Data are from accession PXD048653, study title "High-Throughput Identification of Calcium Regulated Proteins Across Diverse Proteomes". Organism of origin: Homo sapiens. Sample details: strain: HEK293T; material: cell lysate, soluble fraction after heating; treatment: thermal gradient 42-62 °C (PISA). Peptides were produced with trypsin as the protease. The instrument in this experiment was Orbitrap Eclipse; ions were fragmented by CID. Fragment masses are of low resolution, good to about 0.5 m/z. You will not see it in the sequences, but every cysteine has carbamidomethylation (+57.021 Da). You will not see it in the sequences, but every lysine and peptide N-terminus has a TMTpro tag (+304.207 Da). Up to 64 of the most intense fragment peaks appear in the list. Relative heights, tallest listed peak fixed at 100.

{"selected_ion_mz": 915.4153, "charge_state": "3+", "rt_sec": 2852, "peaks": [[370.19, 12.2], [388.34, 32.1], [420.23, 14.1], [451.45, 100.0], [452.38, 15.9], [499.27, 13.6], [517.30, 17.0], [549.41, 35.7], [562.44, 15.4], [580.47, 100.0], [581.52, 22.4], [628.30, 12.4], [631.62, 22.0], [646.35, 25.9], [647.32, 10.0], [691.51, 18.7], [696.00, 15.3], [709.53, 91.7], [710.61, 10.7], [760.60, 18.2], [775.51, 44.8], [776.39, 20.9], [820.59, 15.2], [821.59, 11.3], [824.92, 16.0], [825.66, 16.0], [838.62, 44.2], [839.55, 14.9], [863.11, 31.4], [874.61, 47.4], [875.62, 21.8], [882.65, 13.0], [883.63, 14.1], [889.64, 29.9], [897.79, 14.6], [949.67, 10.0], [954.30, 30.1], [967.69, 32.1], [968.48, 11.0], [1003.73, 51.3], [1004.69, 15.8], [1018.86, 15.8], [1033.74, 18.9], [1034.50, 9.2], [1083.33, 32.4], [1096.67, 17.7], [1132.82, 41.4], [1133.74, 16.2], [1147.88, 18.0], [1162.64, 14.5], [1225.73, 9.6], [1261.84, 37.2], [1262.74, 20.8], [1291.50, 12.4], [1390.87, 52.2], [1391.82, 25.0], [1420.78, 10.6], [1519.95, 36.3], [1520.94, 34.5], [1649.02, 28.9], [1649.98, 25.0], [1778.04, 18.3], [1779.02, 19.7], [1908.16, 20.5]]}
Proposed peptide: DEPEVEEEEEEEEEEEK [0.99]
Modifications: only the fixed ones | Monoisotopic mass: 2743.2217 Da | Precursor mass error: +0.9 ppm | Share of listed intensity explained: 80% | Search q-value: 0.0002 | Protein: Kanadaptin (SLC4A1AP, Q9BWU0) | Residues: 589-605 | Measured neutral mass: 2743.224 Da | Stretches of unproven order: D1-E2
Peak annotations:
| m/z | ion |
|---|---|
| 451.45 | y1+ |
| 580.47 | y2+ |
| 709.53 | y3+ |
| 838.62 | y4+ |
| 967.69 | y5+ |
| 1096.67 | y6+ |
| 1225.73 | y7+ |
| 549.41 | b2+ |
| 646.35 | b3+ |
| 775.51 | b4+ |
| 388.34 | b4++ |
| 874.61 | b5+ |
| 1003.73 | b6+ |
| 1132.82 | b7+ |
| 1261.84 | b8+ |
| 631.62 | b8++ |
| 1390.87 | b9+ |
| 696.00 | b9++ |
| 1519.95 | b10+ |
| 760.60 | b10++ |
| 824.92 | b11++ |
| 1778.04 | b12+ |
| 889.64 | b12++ |
| 954.30 | b13++ |
| 1018.86 | b14++ |
| 1083.33 | b15++ |
| 1147.88 | b16++ |
| 562.44 | y2-H2O+ |
| 691.51 | y3-H2O+ |
| 820.59 | y4-H2O+ |
| 949.67 | y5-H2O+ |
| 452.38 | y1+ iso1 |
| 581.52 | y2+ iso1 |
| 647.32 | b3+ iso1 |
| 710.61 | y3+ iso1 |
| 776.39 | b4+ iso1 |
| 839.55 | y4+ iso1 |
| 875.62 | b5+ iso1 |
| 1004.69 | b6+ iso1 |
| 1133.74 | b7+ iso1 |
| 1262.74 | b8+ iso1 |
| 1391.82 | b9+ iso1 |
| 1520.94 | b10+ iso1 |
| 1779.02 | b12+ iso1 |